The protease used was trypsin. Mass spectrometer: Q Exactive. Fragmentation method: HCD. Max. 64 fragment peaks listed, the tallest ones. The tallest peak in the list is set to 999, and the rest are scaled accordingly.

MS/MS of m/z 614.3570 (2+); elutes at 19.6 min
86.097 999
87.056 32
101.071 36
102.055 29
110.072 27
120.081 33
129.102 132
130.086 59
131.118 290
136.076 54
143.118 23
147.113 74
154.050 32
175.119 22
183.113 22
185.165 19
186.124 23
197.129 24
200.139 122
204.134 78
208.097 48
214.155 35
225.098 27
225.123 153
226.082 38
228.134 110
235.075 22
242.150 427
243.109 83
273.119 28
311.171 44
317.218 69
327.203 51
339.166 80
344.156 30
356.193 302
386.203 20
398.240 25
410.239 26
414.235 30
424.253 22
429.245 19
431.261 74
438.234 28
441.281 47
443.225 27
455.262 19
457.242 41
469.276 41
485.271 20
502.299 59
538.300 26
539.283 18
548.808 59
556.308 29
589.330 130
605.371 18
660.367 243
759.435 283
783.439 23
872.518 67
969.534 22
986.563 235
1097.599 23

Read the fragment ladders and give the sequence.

The neutral mass of the precursor (m/z 614.3570, 2+) is 1226.699 Da.

The y-ion series, read from the C-terminus, with a start of 19.018 (water plus a proton):
y1 147.113: +128.095 = K
y2 204.134: +57.021 = G
y3 317.218: +113.084 = L/I
y4 431.261: +114.043 = N
y5 502.299: +71.038 = A
y6 589.330: +87.031 = S
y7 660.367: +71.037 = A
y8 759.435: +99.068 = V
y9 872.518: +113.083 = L/I
y10 986.563: +114.045 = N
From the last y ion up to MH+: 241.14 = a gap consistent with L/I + Q

In the b series, reading runs from the N-terminus and begins at a proton (1.007):
b2 242.150: +241.143 = a gap consistent with L/I + Q
b3 356.193: +114.043 = N
b4 469.276: +113.083 = L/I

Reading, N- to C-terminus: [gap 241.143]NLVASANLGK (unresolved stretches are given as masses). Leu and Ile weigh the same, so both are written L.

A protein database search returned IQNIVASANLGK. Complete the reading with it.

241.143: IQ, 241.143 by calculation
Whole peptide: calculated 1226.698 Da, measured 1226.699.

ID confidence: very high
Labelled peaks: 86.097 [imm L/I] | 87.056 [imm N] | 101.071 [imm Q] | 129.102 [y1-18] | 130.086 [y1-17] | 147.113 [y1] | 186.124 [y2-18] | 200.139 [int NI-28] | 204.134 [y2] | 214.155 [a2] | 225.123 [b2-17] | 228.134 [int NI] | 242.150 [b2] | 243.109 [int QN] | 273.119 [int SAN] | 317.218 [y3] | 327.203 [int NIV] | 339.166 [b3-17] | 344.156 [int ASAN] | 356.193 [b3] | 386.203 [int SANL] | 398.240 [int NIVA] | 414.235 [y4-17] | 431.261 [y4] | 441.281 [a4] | 455.262 [int QNIV] | 469.276 [b4] | 485.271 [y5-17] | 502.299 [y5] | 548.808 [y11-18^2+] | 589.330 [y6] | 660.367 [y7] | 759.435 [y8] | 872.518 [y9] | 969.534 [y10-17] | 986.563 [y10] | 1097.599 [y11-17]